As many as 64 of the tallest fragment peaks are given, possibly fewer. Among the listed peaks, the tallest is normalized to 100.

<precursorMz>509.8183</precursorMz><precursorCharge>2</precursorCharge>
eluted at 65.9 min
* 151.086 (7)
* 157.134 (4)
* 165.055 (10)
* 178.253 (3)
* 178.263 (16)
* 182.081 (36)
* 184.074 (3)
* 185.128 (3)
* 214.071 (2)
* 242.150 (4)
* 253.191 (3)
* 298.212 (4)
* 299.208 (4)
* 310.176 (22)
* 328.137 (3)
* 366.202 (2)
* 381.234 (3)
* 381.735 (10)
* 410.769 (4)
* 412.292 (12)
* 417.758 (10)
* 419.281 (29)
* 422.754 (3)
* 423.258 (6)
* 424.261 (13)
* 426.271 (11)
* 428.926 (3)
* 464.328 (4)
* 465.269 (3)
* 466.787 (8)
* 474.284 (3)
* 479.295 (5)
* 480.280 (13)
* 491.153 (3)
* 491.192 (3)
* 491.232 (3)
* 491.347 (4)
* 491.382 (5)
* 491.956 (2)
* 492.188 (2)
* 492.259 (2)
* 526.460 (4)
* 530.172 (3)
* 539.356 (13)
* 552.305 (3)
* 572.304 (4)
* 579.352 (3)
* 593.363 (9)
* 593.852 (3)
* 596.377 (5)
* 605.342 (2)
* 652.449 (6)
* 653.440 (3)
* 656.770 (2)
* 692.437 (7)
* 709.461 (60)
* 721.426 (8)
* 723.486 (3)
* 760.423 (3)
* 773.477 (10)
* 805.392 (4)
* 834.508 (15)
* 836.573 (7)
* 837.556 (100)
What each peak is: {"y1+": 182.081, "y2+": 310.176, "y3+": 423.258, "y4+": 480.280, "y5+": 593.363, "y6+": 721.426, "y7+": 834.508, "y7++": 417.758, "b2+": 185.128, "b3+": 298.212, "b4+": 426.271, "b5+": 539.356, "b6+": 596.377, "b7+": 709.461, "b8+": 837.556, "b8++": 419.281, "b6-NH3+": 579.352, "b7-NH3+": 692.437, "b8-NH3++": 410.769, "a2+": 157.134, "int. LQ": 242.150, "int. GLK": 299.208, "int. LGLK": 412.292}
Proposed sequence: ALLQLGLKY (very high, 99%)
Modifications: none
Elemental formula: C49H83N11O12
Monoisotopic mass: 1017.6223 Da
Error: -0.2 ppm
Matched intensity: 68%
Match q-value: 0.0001
Measured neutral mass: 1017.622 Da
Order not fixed by the main ion series: A1-L2

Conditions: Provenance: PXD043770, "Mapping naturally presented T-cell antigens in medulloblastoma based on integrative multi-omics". Species sampled: Homo sapiens. Conditions of this sample: material: brain tumor tissue; clinical group: medulloblastoma; extract: HLA class I immunoprecipitation (W6/32). The workflow contained no protease digestion step. The spectra come from Orbitrap Fusion Lumos, and fragmentation was by CID.